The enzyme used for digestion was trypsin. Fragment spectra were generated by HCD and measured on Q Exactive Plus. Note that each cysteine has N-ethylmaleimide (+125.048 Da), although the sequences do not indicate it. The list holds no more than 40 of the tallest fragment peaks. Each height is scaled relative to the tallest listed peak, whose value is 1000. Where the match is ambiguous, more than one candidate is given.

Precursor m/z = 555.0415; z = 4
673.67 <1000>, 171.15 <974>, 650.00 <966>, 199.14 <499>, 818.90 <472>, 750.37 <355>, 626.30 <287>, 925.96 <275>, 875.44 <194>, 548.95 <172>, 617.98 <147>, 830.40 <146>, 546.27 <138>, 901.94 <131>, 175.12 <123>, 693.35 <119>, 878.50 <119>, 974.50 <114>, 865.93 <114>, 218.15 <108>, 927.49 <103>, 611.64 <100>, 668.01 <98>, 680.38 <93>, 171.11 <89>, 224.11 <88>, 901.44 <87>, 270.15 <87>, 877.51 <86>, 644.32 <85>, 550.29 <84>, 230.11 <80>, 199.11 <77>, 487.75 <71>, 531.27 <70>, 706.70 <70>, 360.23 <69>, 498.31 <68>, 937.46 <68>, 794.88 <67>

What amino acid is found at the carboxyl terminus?
K, that is, lysine.

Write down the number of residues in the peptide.
It contains 20 residues.

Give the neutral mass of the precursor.
In daltons, 2216.137, from (m/z − 1.00728) × 4.

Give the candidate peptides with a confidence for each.
- VVAPTLHNAACREQLEAAAK, probability 0.99

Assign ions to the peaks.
{"171.11": "internal VA", "171.15": "a2", "199.11": "internal PT", "199.14": "b2", "218.15": "y2", "270.15": "internal APT", "360.23": "y4", "487.75": "y17++++", "546.27": "y14+++", "650.00": "y17+++", "673.67": "y18+++", "693.35": "y12++", "706.70": "y19+++", "750.37": "y13++", "818.90": "y14++", "875.44": "y15++", "925.96": "y16++", "974.50": "y17++"}